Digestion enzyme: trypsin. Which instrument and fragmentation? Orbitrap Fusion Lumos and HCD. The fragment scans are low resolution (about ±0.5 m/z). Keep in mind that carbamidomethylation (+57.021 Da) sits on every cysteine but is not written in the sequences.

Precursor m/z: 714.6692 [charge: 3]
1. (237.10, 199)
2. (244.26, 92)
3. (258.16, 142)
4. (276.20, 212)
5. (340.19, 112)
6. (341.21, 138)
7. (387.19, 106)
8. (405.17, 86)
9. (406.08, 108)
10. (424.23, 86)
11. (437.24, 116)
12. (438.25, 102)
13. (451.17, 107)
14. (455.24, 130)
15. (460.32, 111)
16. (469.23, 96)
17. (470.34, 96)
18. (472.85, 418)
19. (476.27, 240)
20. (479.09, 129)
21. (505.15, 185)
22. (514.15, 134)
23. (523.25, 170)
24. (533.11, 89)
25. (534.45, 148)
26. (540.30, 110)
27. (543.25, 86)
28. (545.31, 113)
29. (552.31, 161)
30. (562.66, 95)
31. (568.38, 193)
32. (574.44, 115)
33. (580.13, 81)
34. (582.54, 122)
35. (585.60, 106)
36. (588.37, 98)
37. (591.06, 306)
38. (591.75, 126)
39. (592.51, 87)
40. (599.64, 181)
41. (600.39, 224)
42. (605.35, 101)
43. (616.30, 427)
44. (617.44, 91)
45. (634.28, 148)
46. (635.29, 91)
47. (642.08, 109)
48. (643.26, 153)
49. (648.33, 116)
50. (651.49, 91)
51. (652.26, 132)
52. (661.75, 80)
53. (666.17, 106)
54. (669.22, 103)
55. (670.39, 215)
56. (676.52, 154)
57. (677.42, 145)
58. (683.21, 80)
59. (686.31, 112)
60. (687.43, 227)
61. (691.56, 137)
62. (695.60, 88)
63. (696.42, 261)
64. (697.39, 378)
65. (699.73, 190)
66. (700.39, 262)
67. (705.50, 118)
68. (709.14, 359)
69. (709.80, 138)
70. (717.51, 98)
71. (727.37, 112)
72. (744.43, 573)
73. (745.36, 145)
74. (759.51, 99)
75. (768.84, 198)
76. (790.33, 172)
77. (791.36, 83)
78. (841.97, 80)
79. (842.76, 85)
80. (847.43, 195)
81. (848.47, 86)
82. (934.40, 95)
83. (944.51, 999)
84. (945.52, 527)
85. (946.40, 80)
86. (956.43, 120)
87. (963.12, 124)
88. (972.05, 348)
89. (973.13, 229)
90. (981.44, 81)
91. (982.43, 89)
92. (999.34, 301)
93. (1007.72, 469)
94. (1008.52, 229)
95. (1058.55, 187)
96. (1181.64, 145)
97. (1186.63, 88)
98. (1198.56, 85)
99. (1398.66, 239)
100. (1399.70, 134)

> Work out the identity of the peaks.
y9 944.51
b6 744.43
y9 13C 945.52
y18 2+ 1007.72
y9 2+ 472.85
y17 2+ 972.05
b10-H2O 2+ 591.06
y4 476.27
y13 1398.66
y2 276.20
y8 847.43
y10 1058.55
y7 790.33
b6 13C 745.36
y2-H2O 258.16
y13 13C 1399.70
b8 956.43
b6-NH3 727.37
b4 460.32
y3-H2O 387.19
y5 605.35
y12 2+ 651.49
y11 1186.63
y3 405.17
y8 13C 848.47
b10 1198.56
y7 13C 791.36
y15 2+ 841.97

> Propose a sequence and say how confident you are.
* KAMEFHPDKNPGNAEAEEK | confident, 99%

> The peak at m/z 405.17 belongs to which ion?
Peak at m/z 405.17, assigned y3: the last 3 residues (EEK), charge 1+.